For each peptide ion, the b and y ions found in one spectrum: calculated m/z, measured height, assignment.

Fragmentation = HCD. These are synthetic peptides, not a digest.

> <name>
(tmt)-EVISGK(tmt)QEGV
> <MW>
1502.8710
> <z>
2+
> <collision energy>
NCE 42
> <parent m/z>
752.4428
mass/charge    Relative       ion
175.108        2              y2
359.213        100            b1
458.281        63             b2
536.842        9              b6^2
571.365        31             b3
600.871        7              b7^2
658.397        12             b4
665.393        8              b8^2
693.903        3              b9^2
715.419        7              b5
789.467        5              y5
846.488        9              y6
933.520        19             y7
1046.604       11             y8
1145.673       7              y9

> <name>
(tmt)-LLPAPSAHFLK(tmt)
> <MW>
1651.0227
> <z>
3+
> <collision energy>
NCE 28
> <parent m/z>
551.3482
mass/charge    Relative       ion
343.254        9              b1
376.276        39             y1
387.247        66             y4^2
422.766        9              y5^2
456.338        22             b2
489.360        91             y2
508.808        100            b8^2
514.808        23             y7^2
550.327        2              y8^2
582.342        56             b9^2
598.853        14             y9^2
624.428        46             b4
636.428        90             y3
638.884        13             b10^2
655.395        8              y10^2
773.487        18             y4
808.513        10             b6
879.550        66             b7
931.556        5              y6

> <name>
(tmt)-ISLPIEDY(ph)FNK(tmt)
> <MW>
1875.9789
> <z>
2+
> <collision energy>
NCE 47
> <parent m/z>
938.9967
mass/charge    Relative       ion
343.254        63             b1
376.276        21             y1
430.286        100            b2
490.319        14             y2
543.370        23             b3
637.387        7              y3
640.423        3              b4
753.507        2              b5
880.417        2              y4
995.444        1              y5
997.577        3              b7

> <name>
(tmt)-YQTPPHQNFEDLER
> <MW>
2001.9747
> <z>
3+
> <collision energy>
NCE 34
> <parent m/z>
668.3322
mass/charge    Relative       ion
175.119        23             y1
393.234        9              b1
417.246        35             y3
477.256        20             b6^2
521.292        32             b2
532.273        12             y4
541.285        18             b7^2
594.276        4              y9^2
598.307        12             b8^2
622.340        100            b3
642.802        5              y10^2
661.315        10             y5
671.841        3              b9^2
691.328        21             y11^2
719.393        2              b4
736.362        3              b10^2
793.875        12             b11^2
808.384        15             y6
816.445        1              b5
850.418        1              b12^2
914.939        1              b13^2
922.427        34             y7
953.504        8              b6
1050.485       25             y8
1187.544       13             y9
1284.597       10             y10
1381.650       3              y11

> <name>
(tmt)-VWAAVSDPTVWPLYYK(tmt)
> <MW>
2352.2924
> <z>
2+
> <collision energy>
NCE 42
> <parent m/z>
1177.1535
mass/charge    Relative       ion
329.239        100            b1
376.276        39             y1
515.318        56             b2
539.339        35             y2
586.355        71             b3
657.392        67             b4
702.402        26             y3
756.461        23             b5
815.486        4              y4
843.493        7              b6
912.539        36             y5
958.520        31             b7
1055.572       1              b8
1098.619       7              y6
1156.620       3              b9
1255.688       1              b10
1395.787       1              y9

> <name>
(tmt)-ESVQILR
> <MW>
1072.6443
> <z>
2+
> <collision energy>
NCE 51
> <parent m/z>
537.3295
mass/charge    Relative       ion
175.119        81             y1
288.203        11             y2
359.213        39             b1
401.287        5              y3
446.245        100            b2
529.346        4              y4
545.313        67             b3
628.414        2              y5
673.372        42             b4
715.446        8              y6
786.456        1              b5

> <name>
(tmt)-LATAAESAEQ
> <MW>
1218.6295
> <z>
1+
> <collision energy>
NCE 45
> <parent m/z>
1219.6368
mass/charge    Relative       ion
147.076        4              y1
343.254        100            b1
414.291        75             b2
515.339        54             b3
586.376        25             b4
657.413        10             b5
786.456        4              b6

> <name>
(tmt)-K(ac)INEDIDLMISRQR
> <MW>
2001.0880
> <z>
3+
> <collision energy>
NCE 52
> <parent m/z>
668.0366
mass/charge    Relative       ion
175.119        32             y1
200.642        6              b1^2
273.659        2              y4^2
303.178        11             y2
314.205        2              b3^2
330.201        1              y5^2
378.726        4              b4^2
395.721        3              y6^2
400.276        100            b1
452.263        8              y7^2
459.279        1              y3
513.360        24             b2
546.311        2              y4
627.403        18             b3
659.395        2              y5
756.445        5              b4
790.435        2              y6
871.472        19             b5
984.556        1              b6
1099.583       3              b7

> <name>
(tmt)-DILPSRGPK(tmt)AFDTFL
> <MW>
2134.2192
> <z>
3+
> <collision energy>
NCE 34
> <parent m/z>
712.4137
mass/charge    Relative       ion
132.102        14             y1
279.170        29             y2
345.197        100            b1
456.279        29             b6^2
458.281        57             b2
484.790        7              b7^2
571.365        82             b3
755.450        4              b5
782.938        11             y12^2
839.480        7              y13^2
878.512        11             b12^2
896.022        11             y14^2
1224.683       7              y9

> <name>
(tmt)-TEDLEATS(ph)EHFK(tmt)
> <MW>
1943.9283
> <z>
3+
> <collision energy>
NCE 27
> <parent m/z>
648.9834
mass/charge    Relative       ion
330.705        100            y3^2
376.276        70             y1
395.226        40             y4^2
460.260        6              b2
478.726        16             y5^2
523.344        98             y2
529.250        15             y6^2
564.768        25             y7^2
575.287        45             b3
629.289        5              y8^2
660.403        31             y3
685.831        28             y9^2
688.371        13             b4
711.803        26             b10^2
785.337        12             b11^2
789.446        4              y4
817.414        40             b5
888.451        35             b6
989.499        10             b7

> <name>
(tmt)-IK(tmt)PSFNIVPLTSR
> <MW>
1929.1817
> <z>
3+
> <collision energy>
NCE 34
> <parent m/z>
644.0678
mass/charge    Relative       ion
175.119        9              y1
343.254        9              b1
350.760        27             b2^2
442.802        9              b4^2
516.336        9              b5^2
573.358        100            b6^2
629.900        64             b7^2
672.404        18             y6
679.434        73             b8^2
785.488        9              y7
794.475        18             y12^2
899.531        9              y8
1230.684       18             y11

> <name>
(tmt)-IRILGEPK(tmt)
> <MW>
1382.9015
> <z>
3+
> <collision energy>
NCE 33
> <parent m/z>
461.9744
mass/charge    Relative       ion
237.168        37             y2^2
250.181        13             b2^2
306.723        2              b3^2
343.254        3              b1
363.265        3              b4^2
376.276        18             y1
391.776        5              b5^2
456.297        67             b6^2
473.328        100            y2
504.824        5              b7^2
521.335        2              y7^2
602.371        2              y3
659.393        11             y4
772.477        4              y5
782.545        1              b5
885.561        2              y6
911.588        7              b6

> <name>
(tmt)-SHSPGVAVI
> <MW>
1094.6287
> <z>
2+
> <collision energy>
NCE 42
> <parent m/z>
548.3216
mass/charge    Relative       ion
132.102        3              y1
231.170        6              y2
317.202        6              b1
319.677        5              b4^2
348.187        100            b5^2
397.722        29             b6^2
433.240        14             b7^2
454.261        21             b2
541.293        46             b3
695.367        15             b5
794.436        7              b6
865.473        4              b7